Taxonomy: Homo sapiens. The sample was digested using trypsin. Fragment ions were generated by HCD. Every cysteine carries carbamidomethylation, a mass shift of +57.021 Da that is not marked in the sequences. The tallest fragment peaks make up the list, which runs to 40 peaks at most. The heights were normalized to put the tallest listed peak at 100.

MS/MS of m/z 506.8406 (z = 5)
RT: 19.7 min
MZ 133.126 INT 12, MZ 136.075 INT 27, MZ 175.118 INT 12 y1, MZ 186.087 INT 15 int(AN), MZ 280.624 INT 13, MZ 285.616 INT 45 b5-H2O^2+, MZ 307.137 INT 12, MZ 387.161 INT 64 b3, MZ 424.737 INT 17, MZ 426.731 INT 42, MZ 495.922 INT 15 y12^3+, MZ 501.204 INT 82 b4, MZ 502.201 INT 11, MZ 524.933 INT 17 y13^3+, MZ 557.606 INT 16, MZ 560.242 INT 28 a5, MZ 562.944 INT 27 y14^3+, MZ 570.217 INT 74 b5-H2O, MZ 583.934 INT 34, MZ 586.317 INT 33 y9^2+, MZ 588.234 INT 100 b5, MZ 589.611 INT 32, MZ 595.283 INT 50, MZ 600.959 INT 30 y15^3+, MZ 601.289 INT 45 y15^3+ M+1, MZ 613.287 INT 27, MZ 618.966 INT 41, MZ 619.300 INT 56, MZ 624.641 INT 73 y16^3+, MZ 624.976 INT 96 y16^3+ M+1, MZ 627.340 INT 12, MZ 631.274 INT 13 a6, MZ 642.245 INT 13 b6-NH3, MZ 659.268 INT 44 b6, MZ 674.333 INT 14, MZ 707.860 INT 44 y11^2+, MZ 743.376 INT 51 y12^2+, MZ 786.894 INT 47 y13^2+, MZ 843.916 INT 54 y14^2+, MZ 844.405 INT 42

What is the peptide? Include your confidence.
RDDNSAANNSANEKERHDAIFR (prob. 0.99)

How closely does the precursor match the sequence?
Theory gives m/z 506.8414; the error is then -1.5 ppm.